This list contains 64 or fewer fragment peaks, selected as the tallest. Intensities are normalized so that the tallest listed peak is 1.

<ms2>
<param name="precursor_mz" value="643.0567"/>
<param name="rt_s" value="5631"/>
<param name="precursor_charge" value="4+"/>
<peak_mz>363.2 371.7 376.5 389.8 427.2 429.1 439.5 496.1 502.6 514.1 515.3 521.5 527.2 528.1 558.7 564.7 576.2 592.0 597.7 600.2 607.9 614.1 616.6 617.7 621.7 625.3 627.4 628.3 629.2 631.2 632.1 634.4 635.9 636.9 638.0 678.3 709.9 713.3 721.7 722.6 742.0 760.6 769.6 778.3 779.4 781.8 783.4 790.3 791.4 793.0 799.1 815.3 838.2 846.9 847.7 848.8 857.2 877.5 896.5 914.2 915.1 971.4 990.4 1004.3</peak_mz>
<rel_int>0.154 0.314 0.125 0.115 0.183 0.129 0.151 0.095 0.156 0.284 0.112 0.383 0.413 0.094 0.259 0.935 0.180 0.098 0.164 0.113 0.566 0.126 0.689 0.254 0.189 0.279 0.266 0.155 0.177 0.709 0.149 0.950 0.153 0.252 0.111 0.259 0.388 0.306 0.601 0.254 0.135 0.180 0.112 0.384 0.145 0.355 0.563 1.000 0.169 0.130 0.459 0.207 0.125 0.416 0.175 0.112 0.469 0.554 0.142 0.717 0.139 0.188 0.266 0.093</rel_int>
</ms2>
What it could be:
1. [+229.1629]-SNAEFVIHSGFFFDNNSHDR [99%]
Formula: C112[13C]4H162N31[15N]O35; Monoisotopic mass: 2568.1985 Da; Mass error: -0.3 ppm; Explained intensity: 51%; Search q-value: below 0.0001; Precursor neutral mass: 2568.198 Da
Interpreted peaks: y6++ (371.7), y3 (427.2), y4 (514.1), y4 13C (515.3), y13+++ (527.2), b9++ (607.9), b4 (631.2), b4 13C (632.1), y11++ (678.3), b11++ (709.9), y12++ (721.7), y6 (742.0), b5 (778.3), b5 13C (779.4), b12++ (783.4), y13++ (790.3), b19+++ (799.1), y14++ (846.9), y7 (857.2), b6 (877.5), y15++ (896.5), b14++ (914.2), b15++ (971.4), b7 (990.4), y8 (1004.3)

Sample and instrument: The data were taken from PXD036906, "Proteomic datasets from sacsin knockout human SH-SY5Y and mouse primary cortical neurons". Sample from Mus musculus. Peptides were generated by digestion with trypsin. Fragmentation used: CID. The fragment scans are low resolution (about ±0.5 m/z).